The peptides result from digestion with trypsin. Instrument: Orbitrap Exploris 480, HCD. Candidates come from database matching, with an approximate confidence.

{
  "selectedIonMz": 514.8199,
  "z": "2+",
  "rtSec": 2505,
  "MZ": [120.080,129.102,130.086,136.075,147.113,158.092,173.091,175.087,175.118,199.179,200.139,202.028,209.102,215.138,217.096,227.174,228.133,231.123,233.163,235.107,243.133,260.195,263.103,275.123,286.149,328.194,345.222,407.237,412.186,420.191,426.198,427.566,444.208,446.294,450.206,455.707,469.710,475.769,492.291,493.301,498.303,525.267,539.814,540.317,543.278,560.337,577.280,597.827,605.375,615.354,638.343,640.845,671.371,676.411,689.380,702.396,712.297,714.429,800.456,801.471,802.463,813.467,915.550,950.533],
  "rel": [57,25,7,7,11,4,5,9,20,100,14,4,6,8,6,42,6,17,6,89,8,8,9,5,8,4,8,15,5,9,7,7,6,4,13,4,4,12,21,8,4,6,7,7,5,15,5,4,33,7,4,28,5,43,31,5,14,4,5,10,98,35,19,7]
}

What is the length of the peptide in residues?
Residues: 9.

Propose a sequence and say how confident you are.
LLLENSVLK
ID confidence: firm

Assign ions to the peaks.
129.102,y1-H2O+
130.086,y1-NH3+
147.113,y1+
199.179,a2+
215.138,y4-NH3++
227.174,b2+
260.195,y2+
444.208,internal LENS
446.294,y4+
560.337,y5+
671.371,y6-H2O+
689.380,y6+
802.463,y7+
915.550,y8+